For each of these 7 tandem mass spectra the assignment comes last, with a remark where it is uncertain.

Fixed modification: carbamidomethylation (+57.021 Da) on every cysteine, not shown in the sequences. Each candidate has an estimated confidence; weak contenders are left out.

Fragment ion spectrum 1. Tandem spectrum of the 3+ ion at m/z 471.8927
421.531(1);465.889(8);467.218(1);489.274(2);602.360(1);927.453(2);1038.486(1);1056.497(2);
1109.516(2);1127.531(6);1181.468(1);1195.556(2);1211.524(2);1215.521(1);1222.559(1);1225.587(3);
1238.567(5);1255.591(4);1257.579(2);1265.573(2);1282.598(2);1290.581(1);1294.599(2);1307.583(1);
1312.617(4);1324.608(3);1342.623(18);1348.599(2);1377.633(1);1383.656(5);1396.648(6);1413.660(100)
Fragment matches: 489.274 y4, 602.360 y5 +L, 1056.497 y9, 1127.531 y10 +A, 1255.591 y11 +Q, 1342.623 y12 +S, 1038.486 y9-18, 1109.516 y10-18, 1238.567 y11-17, 1324.608 y12-18, 465.889 precursor-18(3+), 1413.660 precursor
Top hit: ASQAEISSLQSVR plus a calcium ion in place of two protons (+37.947 Da), site not determined
Probability: 90%

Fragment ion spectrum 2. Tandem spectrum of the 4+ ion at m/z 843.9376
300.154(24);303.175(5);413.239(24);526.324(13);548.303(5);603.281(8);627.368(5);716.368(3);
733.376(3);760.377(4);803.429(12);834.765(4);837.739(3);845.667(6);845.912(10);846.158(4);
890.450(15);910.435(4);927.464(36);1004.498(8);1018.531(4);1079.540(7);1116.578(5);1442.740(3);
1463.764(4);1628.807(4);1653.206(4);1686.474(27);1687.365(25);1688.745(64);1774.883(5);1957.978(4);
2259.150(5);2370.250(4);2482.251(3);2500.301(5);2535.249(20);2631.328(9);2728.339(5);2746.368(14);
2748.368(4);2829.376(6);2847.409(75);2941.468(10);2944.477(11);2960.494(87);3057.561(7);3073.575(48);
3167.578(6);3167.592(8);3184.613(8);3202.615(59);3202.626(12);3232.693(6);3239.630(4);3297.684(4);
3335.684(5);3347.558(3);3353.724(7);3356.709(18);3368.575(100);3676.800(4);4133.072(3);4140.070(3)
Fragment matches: 548.303 y5, 803.429 y8 +AT(-h2o)T, 890.450 y9 +S, 1004.498 y10 +N, 2500.301 y23, 2631.328 y24 +M, 2746.368 y25 +D, 2847.409 y26 +T, 2960.494 y27 +L, 3073.575 y28 +I, 3202.626 y29 +E, 300.154 b3 +GIE, 413.239 b4 +I, 526.324 b5 +L, 627.368 b6 +T, 1116.578 b10, 1442.740 y14-18, 2728.339 y25-18, 2829.376 y26-18, 3184.613 y29-18, 3297.684 y30-18
Top hit: GIEILTDMSRPVELSDRETLLNSAT(-h2o)TSLNSK
Probability: 20%
Competing matches: GIEILTDMSRPVELSDRETLLNSATT(-h2o)SLNSK (15%); something unlisted (65%)
These differ only in where the modification sits.

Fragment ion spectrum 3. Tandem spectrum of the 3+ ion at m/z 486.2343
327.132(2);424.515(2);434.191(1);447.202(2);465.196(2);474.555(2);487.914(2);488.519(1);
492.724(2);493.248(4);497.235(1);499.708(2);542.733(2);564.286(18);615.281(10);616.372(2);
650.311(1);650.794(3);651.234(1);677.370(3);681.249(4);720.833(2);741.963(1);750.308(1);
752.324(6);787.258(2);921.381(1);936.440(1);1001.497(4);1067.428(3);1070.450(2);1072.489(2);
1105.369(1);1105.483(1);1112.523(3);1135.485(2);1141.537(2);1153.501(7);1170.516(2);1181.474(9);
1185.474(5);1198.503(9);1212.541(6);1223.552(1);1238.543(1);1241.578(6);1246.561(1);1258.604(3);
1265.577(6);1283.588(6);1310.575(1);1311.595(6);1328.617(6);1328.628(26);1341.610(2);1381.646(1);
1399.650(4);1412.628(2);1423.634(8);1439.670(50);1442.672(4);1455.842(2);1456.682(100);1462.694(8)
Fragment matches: 493.248 y4, 564.286 y5 +A, 677.370 y6 +I, 615.281 y11(2+), 1328.628 y12 +V, 1399.650 y13 +A, 681.249 b7, 1311.595 y12-17, 1381.646 y13-18, 1456.682 precursor
Top hit: GAVSAEQVIAGFNR + a calcium ion in place of two protons (+37.947 Da) (site open)
Probability: 90%

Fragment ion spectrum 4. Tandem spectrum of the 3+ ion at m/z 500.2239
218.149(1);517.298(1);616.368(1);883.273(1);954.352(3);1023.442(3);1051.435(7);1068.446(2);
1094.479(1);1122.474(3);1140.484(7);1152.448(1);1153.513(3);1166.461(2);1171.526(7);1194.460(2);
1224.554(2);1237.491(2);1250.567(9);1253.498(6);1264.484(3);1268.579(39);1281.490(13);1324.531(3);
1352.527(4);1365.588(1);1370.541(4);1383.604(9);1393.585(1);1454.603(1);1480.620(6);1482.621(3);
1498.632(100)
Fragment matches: no assignments
Top hit: no confident match

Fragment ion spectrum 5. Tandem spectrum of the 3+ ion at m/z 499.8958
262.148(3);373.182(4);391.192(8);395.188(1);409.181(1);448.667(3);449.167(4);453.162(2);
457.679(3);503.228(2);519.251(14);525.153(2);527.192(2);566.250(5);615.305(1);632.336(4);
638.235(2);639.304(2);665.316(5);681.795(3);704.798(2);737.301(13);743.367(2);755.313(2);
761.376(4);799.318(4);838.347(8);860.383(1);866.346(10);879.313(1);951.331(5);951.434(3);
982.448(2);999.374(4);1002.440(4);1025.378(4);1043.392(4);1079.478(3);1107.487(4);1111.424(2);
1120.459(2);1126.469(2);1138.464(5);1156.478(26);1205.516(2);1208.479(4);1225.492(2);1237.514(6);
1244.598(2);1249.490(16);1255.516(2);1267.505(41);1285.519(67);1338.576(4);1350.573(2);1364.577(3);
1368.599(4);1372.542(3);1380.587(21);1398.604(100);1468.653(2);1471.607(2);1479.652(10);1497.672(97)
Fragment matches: 262.148 y2 +SR, 391.192 y3 +E, 519.251 y4 +Q, 632.336 y5 +L, 761.376 y6 +E, 457.679 y7(2+) +D(ca), 1043.392 y8 +E, 1156.478 y9 +L, 1285.519 y10 +E, 1398.604 y11 +L, 737.301 b6, 866.346 b7 +E, 1107.487 b9 +LQ, 373.182 y3-18, 615.305 y5-17, 743.367 y6-18, 449.167 y7-17(2+), 1025.378 y8-18, 1138.464 y9-18, 1267.505 y10-18, 1380.587 y11-18, 838.347 a7, 1497.672 precursor, 525.153 internal-ELED(ca)
Top hit: VLELEDELQESR with a calcium ion in place of two protons (+37.947 Da) (unlocalised)
Probability: 90%

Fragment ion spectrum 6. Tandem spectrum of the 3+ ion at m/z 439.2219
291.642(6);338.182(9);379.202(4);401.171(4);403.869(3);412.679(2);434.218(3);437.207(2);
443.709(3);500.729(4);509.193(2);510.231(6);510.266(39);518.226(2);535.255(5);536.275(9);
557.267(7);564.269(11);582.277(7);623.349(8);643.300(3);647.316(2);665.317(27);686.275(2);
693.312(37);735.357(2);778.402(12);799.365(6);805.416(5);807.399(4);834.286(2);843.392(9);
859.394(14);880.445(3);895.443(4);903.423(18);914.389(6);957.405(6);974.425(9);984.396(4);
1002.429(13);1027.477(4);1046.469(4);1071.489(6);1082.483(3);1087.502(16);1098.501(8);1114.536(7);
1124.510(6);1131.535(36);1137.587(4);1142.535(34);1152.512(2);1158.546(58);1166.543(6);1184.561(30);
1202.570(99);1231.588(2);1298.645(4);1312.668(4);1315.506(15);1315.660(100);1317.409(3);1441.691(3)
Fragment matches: 338.182 y2 +YR, 510.266 y4 +AT, 623.349 y5 +I, 903.423 y7 +LE(ca), 1131.535 y9 +LD, 1202.570 y10 +A, 693.312 b6, 557.267 y9-18(2+), 1184.561 y10-18, 665.317 a6, 1315.660 precursor, 509.193 internal-LDLE(ca)
Top hit: LALDLEIATYR plus a calcium ion in place of two protons (+37.947 Da), site not determined
Probability: 85%
Competing matches: something unlisted (15%)

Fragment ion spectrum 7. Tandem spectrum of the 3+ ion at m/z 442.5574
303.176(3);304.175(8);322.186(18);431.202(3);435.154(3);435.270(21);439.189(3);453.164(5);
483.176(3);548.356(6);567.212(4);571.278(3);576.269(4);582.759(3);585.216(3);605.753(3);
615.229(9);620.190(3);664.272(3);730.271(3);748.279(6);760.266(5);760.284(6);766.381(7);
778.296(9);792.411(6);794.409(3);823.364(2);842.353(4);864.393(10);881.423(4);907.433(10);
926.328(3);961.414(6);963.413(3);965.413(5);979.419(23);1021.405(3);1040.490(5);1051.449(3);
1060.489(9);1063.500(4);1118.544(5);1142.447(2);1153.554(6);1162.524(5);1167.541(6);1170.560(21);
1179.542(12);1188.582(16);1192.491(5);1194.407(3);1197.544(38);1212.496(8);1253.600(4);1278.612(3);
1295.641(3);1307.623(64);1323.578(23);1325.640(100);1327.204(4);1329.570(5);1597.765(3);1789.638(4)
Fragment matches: 615.229 y5, 778.296 y6 +Y, 1188.582 y10, 322.186 b3 +HAL, 435.270 b4 +I, 548.356 b5 +I, 864.393 b7 +YD(k), 979.419 b8 +D, 1179.542 b10 +LS, 760.284 y6-18, 1170.560 y10-18, 304.175 b3-18, 961.414 b8-18, 1325.640 precursor
Top hit: HALIIYDDLSK + a potassium ion in place of a proton (+37.956 Da) (site open)
Probability: 90%

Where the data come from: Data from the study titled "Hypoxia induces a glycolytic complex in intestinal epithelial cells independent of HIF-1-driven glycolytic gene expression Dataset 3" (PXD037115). Taxonomy: Homo sapiens. The digest was prepared with trypsin. Spectrometer: Q Exactive. Where isotope peaks gave a fragment's charge, it was converted to its singly charged m/z.